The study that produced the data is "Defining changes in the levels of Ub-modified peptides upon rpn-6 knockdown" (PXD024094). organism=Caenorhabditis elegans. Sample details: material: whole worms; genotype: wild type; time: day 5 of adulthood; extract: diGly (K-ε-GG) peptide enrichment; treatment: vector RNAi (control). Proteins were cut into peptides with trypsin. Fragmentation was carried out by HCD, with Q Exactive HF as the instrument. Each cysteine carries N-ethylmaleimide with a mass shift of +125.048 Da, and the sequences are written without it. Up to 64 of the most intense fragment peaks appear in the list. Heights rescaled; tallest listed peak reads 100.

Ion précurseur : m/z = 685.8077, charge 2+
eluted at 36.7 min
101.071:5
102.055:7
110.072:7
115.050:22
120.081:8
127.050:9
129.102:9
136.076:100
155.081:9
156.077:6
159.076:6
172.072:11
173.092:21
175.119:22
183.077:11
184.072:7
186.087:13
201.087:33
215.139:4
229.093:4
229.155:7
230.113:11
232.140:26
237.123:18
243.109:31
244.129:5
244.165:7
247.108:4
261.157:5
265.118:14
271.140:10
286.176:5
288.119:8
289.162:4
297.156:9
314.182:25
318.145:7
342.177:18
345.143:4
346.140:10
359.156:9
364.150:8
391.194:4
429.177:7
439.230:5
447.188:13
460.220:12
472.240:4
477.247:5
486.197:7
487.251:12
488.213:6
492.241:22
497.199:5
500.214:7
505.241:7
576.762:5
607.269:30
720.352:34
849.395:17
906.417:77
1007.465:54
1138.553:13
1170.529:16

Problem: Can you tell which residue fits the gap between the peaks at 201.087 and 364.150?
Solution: Gap: 163.063 | Match: tyrosine (Y) | Residue mass: 163.063

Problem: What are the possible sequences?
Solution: EAYTGELDTTDR, probability 0.99

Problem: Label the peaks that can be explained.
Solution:
a1 102.055
immonium Y 136.076
int TG 159.076
a2 173.092
y1 175.119
b2-H2O 183.077
b2 201.087
int YT-CO 237.123
int YT-H2O 247.108
int YT 265.118
int TGE 288.119
b3-H2O 346.140
b3 364.150
y3 391.194
b4-H2O 447.188
y4 492.241
y10-H2O^2 576.762
y5 607.269
y6 720.352
y7 849.395
y8 906.417
y9 1007.465
y10 1170.529